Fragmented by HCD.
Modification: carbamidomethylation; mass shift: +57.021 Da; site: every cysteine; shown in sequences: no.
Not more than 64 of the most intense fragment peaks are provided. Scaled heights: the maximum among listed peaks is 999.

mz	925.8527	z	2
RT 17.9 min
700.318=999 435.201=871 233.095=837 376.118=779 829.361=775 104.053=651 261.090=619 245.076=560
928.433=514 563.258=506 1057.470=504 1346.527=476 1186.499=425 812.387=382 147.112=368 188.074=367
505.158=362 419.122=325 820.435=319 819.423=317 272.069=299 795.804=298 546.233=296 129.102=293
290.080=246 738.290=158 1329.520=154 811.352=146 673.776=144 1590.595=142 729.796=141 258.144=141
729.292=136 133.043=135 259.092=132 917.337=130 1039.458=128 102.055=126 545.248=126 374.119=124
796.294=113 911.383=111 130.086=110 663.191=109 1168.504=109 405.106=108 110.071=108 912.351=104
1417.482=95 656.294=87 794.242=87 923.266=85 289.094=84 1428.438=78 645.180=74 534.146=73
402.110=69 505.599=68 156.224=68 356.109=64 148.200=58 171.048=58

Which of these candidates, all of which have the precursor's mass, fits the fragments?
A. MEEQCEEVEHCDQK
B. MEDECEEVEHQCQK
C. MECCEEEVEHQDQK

Option B.

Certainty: 99%
Interpreted peaks: 147.11 y1; 435.20 y3; 563.26 y4; 700.32 y5; 829.36 y6; 928.43 y7; 1057.47 y8; 1186.50 y9; 1346.53 y10; 673.78 y10^2; 738.29 y11^2; 1590.60 y12; 795.80 y12^2; 261.09 b2; 376.12 b3; 505.16 b4; 794.24 b6; 923.27 b7; 129.10 y1-18; 130.09 y1-17; 258.14 y2-17; 545.25 y4-18; 546.23 y4-17; 811.35 y6-18; 1039.46 y8-18; 1168.50 y9-18; 1329.52 y10-17; 729.29 y11-18^2; 233.10 a2; 917.34 parent-17^2; 245.08 int ED; 259.09 int EE; 272.07 int EC-18; 289.09 int QC; 290.08 int EC; 356.11 int EDE-18; 374.12 int EDE; 405.11 int DEC; 419.12 int ECE; 534.15 int EDEC; 102.06 imm(E); 104.05 imm(M); 110.07 imm(H); 133.04 imm(C(cam)); 729.80 y11-18^2 iso1